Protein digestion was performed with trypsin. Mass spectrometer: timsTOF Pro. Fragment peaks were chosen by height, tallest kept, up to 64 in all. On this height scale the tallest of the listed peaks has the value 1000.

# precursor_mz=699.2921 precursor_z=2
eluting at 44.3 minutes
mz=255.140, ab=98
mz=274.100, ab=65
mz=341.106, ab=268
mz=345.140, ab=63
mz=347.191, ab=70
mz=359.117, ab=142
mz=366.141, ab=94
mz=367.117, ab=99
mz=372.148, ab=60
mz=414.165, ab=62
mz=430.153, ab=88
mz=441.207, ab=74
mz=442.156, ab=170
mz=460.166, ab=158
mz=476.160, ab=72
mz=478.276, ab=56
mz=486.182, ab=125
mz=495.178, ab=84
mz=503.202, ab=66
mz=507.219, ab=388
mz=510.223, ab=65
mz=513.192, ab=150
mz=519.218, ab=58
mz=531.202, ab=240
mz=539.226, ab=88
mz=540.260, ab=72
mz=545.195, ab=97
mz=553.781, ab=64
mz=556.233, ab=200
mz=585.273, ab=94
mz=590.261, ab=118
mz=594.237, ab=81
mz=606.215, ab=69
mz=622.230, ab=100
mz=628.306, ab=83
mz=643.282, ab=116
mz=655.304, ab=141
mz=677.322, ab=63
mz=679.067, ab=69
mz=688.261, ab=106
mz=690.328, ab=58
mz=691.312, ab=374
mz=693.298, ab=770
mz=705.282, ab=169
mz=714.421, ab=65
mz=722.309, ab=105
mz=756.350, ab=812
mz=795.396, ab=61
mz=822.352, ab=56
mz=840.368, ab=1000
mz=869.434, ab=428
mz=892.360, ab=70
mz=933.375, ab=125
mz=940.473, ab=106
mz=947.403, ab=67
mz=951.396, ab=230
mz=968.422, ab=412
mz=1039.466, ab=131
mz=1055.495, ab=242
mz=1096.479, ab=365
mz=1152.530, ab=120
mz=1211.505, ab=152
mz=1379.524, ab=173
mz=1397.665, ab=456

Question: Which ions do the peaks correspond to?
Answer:
ion	m/z
y3+	347.191
y4+	507.219
y5+	693.298
y6+	840.368
y7+	968.422
y8+	1039.466
y9+	1096.479
y10+	1211.505
b4+	359.117
b5+	430.153
b7+	705.282
y6-H2O+	822.352
y7-NH3+	951.396
b4-H2O+	341.106
a3+	274.100
int DGAQ	372.148
int WC(cam)E	476.160

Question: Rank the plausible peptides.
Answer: {"ADDGAQFWC(cam)EAK": "99%"}